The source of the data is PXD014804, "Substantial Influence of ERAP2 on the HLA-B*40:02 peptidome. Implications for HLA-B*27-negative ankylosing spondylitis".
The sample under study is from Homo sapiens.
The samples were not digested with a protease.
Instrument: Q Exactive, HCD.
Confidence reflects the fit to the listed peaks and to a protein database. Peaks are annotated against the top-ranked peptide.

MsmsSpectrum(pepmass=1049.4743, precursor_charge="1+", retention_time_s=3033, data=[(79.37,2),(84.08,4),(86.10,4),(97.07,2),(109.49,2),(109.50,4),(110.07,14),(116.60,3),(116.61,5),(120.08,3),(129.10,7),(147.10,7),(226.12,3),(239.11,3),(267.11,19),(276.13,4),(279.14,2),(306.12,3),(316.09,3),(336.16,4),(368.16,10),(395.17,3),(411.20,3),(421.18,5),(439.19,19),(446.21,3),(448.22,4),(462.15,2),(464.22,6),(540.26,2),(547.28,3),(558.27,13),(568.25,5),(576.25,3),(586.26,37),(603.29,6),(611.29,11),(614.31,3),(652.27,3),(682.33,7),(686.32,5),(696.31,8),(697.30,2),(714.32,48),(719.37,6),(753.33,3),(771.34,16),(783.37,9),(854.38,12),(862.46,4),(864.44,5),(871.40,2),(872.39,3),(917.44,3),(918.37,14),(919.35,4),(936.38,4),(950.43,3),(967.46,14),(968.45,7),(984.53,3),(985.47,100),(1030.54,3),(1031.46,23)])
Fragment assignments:
| m/z | ion |
|---|---|
| 86.10 | L/I immonium |
| 110.07 | H immonium |
| 120.08 | F immonium |
| 239.11 | a2 |
| 267.11 | b2 |
| 276.13 | internal FQ |
| 279.14 | y2 |
| 336.16 | y3 |
| 368.16 | b3 |
| 411.20 | a4 |
| 421.18 | b4-H2O |
| 439.19 | b4 |
| 446.21 | y4-H2O |
| 448.22 | internal TAFQ |
| 464.22 | y4 |
| 558.27 | a5 |
| 568.25 | b5-H2O |
| 586.26 | b5 |
| 611.29 | y5 |
| 682.33 | y6 |
| 686.32 | a6 |
| 696.31 | b6-H2O |
| 697.30 | b6-NH3 |
| 714.32 | b6 |
| 719.37 | y7-CH4SO |
| 753.33 | b7-H2O |
| 771.34 | b7 |
| 783.37 | y7 |
| 854.38 | b8-CH4SO |
| 918.37 | b8 |
| 985.47 | p-CH4SO |
| 1031.46 | p-H2O |
First choice: HETAFQGM[Oxidation]L
Probability correct: 99%
Molecular formula: C45H68N12O15S
Calculated monoisotopic mass: 1048.4648 Da
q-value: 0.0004
Source protein: Induced myeloid leukemia cell differentiation protein Mcl-1 (MCL1, Q07820)
Organism: Homo sapiens
Measured neutral mass: 1048.467 Da